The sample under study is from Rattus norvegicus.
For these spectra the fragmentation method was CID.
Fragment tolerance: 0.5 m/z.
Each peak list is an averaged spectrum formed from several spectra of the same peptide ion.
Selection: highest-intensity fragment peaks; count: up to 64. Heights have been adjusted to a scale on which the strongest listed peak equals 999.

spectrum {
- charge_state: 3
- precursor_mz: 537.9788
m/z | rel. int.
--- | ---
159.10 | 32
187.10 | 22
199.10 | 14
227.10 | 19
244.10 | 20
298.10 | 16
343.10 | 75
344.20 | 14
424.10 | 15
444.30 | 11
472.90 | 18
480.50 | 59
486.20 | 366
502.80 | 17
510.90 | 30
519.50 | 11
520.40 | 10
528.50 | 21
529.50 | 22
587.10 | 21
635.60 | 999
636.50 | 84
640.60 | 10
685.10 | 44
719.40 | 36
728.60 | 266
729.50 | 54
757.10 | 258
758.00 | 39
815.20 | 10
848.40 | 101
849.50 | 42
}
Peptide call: VGWPAGITLDLVSKR
Estimated confidence: fairly confident, 90%
Calculated mass: 1610.9144 Da
Backbone bonds with an ion: 4 of 14
Protein: Low-density lipoprotein receptor-related protein 2 (Lrp2, P98158)
Location: 555-569
Order not shown by the fragments: A5-R15
Fragment annotation: imm. W = 159.10, b3 = 343.10, y13^3+ = 486.20, y11^2+ = 587.10, y12^2+ = 635.60, y13^2+ = 728.60, y14^2+ = 757.10